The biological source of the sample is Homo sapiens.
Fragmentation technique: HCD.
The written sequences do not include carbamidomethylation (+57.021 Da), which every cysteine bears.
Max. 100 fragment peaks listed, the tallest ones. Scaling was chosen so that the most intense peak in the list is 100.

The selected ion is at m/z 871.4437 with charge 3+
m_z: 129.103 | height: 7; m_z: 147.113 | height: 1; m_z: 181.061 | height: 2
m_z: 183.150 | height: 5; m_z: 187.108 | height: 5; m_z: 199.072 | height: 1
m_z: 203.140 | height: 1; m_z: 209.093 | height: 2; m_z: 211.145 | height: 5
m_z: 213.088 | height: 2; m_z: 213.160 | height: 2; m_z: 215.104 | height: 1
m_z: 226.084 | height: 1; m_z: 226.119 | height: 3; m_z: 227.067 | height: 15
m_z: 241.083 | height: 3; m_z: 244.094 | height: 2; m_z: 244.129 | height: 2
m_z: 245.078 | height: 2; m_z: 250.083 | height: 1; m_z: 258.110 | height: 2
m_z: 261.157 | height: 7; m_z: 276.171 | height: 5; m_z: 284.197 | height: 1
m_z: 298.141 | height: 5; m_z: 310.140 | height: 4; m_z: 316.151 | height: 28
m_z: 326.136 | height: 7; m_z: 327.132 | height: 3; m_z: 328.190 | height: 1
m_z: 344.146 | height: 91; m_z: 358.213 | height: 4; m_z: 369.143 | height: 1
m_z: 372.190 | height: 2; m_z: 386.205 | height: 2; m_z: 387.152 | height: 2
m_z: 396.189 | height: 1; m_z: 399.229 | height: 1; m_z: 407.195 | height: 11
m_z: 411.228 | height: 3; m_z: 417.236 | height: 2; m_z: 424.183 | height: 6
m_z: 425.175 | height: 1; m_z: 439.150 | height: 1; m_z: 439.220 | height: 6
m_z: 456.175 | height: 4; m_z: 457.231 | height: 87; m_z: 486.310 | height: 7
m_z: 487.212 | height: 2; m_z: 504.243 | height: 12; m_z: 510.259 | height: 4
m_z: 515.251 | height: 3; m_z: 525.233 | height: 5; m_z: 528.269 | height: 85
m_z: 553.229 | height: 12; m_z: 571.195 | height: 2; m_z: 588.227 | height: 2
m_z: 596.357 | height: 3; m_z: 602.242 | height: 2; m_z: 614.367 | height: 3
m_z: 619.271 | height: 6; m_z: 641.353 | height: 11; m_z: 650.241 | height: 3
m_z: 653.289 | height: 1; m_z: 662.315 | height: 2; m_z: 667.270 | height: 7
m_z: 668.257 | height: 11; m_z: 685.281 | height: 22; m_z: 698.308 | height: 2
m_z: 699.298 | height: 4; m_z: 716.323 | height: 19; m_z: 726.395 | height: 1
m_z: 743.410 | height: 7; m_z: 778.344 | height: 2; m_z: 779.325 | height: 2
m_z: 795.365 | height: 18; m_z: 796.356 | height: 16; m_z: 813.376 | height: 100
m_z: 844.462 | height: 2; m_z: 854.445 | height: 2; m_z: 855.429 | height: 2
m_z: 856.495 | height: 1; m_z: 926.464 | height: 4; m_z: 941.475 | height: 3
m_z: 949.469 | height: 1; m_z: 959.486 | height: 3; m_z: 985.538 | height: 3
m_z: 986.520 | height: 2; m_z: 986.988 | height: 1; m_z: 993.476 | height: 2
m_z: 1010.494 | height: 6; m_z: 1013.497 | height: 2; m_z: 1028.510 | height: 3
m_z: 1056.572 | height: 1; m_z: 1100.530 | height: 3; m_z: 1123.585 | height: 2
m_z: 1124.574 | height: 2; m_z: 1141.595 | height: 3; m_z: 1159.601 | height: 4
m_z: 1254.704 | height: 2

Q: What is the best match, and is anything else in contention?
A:
1. [Acetyl]-SDVLALPIFKQEESSLPPDNENK [99%]

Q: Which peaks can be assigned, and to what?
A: [(147.113, "y1"), (261.157, "y2"), (504.243, "y4"), (619.271, "y5"), (310.140, "y5++"), (716.323, "y6"), (813.376, "y7"), (407.195, "y7++"), (926.464, "y8"), (1013.497, "y9"), (1100.530, "y10"), (245.078, "b2"), (344.146, "b3"), (457.231, "b4"), (528.269, "b5"), (641.353, "b6"), (1254.704, "b11"), (129.103, "y1-H2O"), (244.129, "y2-NH3"), (372.190, "y3-H2O"), (487.212, "y4-NH3"), (602.242, "y5-NH3"), (698.308, "y6-H2O"), (699.298, "y6-NH3"), (795.365, "y7-H2O"), (796.356, "y7-NH3"), (227.067, "b2-H2O"), (326.136, "b3-H2O"), (439.220, "b4-H2O"), (510.259, "b5-H2O"), (316.151, "a3"), (183.150, "internal-LP-CO"), (187.108, "internal-DV-CO"), (211.145, "internal-LP"), (213.088, "internal-PD"), (213.160, "internal-VL"), (215.104, "internal-DV"), (226.084, "internal-NE-H2O"), (244.094, "internal-NE"), (258.110, "internal-QE"), (276.171, "internal-FK"), (284.197, "internal-VLA"), (327.132, "internal-PDN"), (328.190, "internal-DVL"), (358.213, "internal-PIF"), (369.143, "internal-QEE-H2O"), (386.205, "internal-KQE"), (387.152, "internal-QEE"), (399.229, "internal-DVLA"), (424.183, "internal-PPDN"), (456.175, "internal-PDNE"), (486.310, "internal-PIFK"), (515.251, "internal-KQEE"), (553.229, "internal-PPDNE"), (614.367, "internal-PIFKQ"), (667.270, "internal-PPDNEN"), (743.410, "internal-PIFKQE")]

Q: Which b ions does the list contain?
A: b2, b3, b4, b5, b6 and b11.

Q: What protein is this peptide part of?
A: Alpha-globin transcription factor CP2 (TFCP2, Q12800), residues 41 to 63.

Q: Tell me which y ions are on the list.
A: y1, y2, y4, y5, y6, y7, y8, y9 and y10.

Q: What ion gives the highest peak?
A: Assignment for m/z 813.376: y7, i.e. the last 7 residues (PPDNENK), charge 1+.